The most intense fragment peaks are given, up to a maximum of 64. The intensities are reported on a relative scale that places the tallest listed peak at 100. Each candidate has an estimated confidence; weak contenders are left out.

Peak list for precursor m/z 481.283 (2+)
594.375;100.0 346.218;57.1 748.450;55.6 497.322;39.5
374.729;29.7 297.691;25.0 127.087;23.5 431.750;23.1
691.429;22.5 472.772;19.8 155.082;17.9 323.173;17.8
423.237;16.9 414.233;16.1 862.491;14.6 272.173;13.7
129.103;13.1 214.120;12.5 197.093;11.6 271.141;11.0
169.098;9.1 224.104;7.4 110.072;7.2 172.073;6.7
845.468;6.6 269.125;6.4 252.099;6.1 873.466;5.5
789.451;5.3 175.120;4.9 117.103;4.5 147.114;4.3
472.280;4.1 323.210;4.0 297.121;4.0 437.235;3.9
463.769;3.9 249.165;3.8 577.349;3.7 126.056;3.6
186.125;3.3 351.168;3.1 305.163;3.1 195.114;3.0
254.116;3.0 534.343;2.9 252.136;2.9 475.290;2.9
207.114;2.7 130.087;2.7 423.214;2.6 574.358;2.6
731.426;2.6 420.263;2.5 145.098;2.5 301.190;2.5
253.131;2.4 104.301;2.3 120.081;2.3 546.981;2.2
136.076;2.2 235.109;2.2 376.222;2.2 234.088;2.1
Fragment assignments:
- y5, 594.375
- y6(2+), 346.218
- y7, 748.450
- y4, 497.322
- y7(2+), 374.729
- y5(2+), 297.691
- int GP-CO, 127.087
- y8(2+), 431.750
- y6, 691.429
- prec-NH3(2+), 472.772
- int GP, 155.082
- y8-NH3(2+), 423.237
- y8, 862.491
- y2, 272.173
- b2, 214.120
- b2-NH3, 197.093
- b3, 271.141
- int NG, 172.073
- y8-NH3, 845.468
- int NGP, 269.125
- y1, 175.120
- prec-H2O(2+), 472.280
- int PPK, 323.210
- y4(2+), 249.165
- y5-NH3, 577.349
- a2, 186.125
- b4-NH3, 351.168
- int PP, 195.114
- b3-NH3, 254.116
- int GPP, 252.136
- y7-NH3, 731.426
- int PPPK, 420.263
- b3-H2O, 253.131
Match: VNGPPPKPR
ID confidence: confident
Modifications: none | Share of listed intensity explained: 79% | Cleavages seen: 7 of 8 | Taxon: Mus musculus | Order not shown by the fragments: P6-K7

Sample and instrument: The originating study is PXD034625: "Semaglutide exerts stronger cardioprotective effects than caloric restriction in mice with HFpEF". The sample material stems from Mus musculus. Sample conditions: material: blood plasma. Proteins were cut into peptides with trypsin. MS2 fragmentation method: HCD.